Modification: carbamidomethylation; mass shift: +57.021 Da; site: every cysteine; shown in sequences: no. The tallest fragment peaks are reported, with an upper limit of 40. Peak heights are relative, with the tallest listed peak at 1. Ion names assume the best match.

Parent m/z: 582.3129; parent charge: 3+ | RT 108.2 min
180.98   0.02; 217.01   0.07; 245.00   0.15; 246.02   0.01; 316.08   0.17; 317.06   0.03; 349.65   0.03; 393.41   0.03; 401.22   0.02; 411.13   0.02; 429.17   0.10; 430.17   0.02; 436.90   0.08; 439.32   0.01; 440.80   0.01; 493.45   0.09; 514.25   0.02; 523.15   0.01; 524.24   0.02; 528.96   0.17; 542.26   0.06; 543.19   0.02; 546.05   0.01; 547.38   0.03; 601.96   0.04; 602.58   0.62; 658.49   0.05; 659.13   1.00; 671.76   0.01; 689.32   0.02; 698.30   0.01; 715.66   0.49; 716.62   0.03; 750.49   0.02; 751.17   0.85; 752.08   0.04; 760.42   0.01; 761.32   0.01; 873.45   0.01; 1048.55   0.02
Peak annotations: 217.01 a2, 245.00 b2, 316.08 b3, 349.65 y6++, 393.41 y7++, 429.17 b4, 430.17 b4 M+1, 436.90 y8++, 493.45 y9++, 528.96 y10++, 542.26 b5, 543.19 b5 M+1, 602.58 y11++, 659.13 y12++, 689.32 b6, 715.66 y13++, 751.17 y14++, 873.45 b8
Top candidate: DEALLFALSSGPKFLH (confidence 99%)
Mods: none
Formula: C82H125N19O23
Calculated mass: 1743.9196 Da
Precursor error: -1.5 ppm
Bond coverage: 9 of 15
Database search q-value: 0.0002
Residues whose order the peaks leave open: D1-E2, G11-H16

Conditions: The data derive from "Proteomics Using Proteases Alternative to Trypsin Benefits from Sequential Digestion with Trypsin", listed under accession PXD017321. Biological source: Schizosaccharomyces pombe OY26. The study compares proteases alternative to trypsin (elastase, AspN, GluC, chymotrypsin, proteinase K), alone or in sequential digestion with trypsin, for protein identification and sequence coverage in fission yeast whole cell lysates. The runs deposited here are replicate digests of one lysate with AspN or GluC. Sample conditions: strain: oy26; material: whole cell lysate; extract: in-gel digest with AspN. Proteins were digested with Asp-N. The spectra come from LTQ Orbitrap Elite, and fragmentation was by CID. MS2 resolution: low (0.5 m/z tolerance).